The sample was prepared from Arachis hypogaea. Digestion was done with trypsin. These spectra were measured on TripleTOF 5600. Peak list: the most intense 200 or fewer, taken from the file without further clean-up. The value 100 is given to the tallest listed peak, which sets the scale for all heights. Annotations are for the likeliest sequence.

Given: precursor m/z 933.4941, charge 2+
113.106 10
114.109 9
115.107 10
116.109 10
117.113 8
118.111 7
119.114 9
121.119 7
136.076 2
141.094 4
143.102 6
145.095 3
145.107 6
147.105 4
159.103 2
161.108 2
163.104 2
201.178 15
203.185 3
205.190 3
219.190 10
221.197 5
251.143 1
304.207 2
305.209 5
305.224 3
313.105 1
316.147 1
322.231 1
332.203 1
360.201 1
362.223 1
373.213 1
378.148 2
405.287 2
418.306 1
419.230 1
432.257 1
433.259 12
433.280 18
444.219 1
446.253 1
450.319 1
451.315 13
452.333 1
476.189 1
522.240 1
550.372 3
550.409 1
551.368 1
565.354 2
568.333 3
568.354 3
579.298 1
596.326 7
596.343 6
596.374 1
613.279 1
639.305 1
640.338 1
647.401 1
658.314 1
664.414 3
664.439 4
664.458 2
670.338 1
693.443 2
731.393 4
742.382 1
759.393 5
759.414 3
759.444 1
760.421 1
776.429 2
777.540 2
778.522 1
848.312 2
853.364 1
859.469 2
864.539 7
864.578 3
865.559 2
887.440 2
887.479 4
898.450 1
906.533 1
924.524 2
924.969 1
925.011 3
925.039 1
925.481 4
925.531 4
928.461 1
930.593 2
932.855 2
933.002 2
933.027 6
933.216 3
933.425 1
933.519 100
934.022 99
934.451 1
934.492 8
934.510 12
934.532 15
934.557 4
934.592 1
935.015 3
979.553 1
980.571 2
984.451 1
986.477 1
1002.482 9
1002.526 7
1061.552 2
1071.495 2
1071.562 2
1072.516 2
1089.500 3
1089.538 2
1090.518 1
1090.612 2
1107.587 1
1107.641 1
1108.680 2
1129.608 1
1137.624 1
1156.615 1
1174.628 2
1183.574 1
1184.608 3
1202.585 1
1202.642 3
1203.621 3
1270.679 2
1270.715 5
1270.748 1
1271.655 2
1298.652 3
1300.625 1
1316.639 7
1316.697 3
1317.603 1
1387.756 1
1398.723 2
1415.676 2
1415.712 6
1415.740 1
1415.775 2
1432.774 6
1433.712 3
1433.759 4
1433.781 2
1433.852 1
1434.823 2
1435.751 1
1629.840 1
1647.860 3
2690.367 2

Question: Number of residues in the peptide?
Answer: Its length is 10 residues.

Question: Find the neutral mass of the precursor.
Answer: 1864.974 Da, i.e. (m/z − 1.00728) × 2.

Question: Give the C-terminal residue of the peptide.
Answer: It is lysine (K).

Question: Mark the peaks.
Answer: 451.315 y1+; 664.439 y3+; 864.539 y5+; 979.553 y6+; 1107.641 y7+; 1270.679 y8+; 1433.759 y9+; 596.343 b2+; 759.393 b3+; 887.440 b4+; 1002.482 b5+; 1089.500 b6+; 1202.585 b7+; 1316.639 b8+; 1415.712 b9+; 647.401 y3-NH3+; 1090.612 y7-NH3+; 1415.740 y9-H2O+; 579.298 b2-NH3+; 742.382 b3-NH3+; 984.451 b5-H2O+; 1071.495 b6-H2O+; 1184.608 b7-H2O+; 1298.652 b8-H2O+; 568.333 a2+; 731.393 a3+; 924.524 p-H2O++; 925.011 p-NH3++; 316.147 internal DSL; 136.076 Y immonium; 305.209 whole tag; 113.106 reporter; 114.109 reporter; 115.107 reporter; 116.109 reporter; 117.113 reporter; 118.111 reporter; 119.114 reporter; 121.119 reporter

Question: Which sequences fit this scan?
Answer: [iTRAQ8plex]-QYYQDSLNVK[iTRAQ8plex], probability 0.99

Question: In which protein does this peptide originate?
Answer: Serine protease (Ahy_B09g099666, A0A444XVD8), residues 154 to 163 (other genes whose proteins hold it: 2).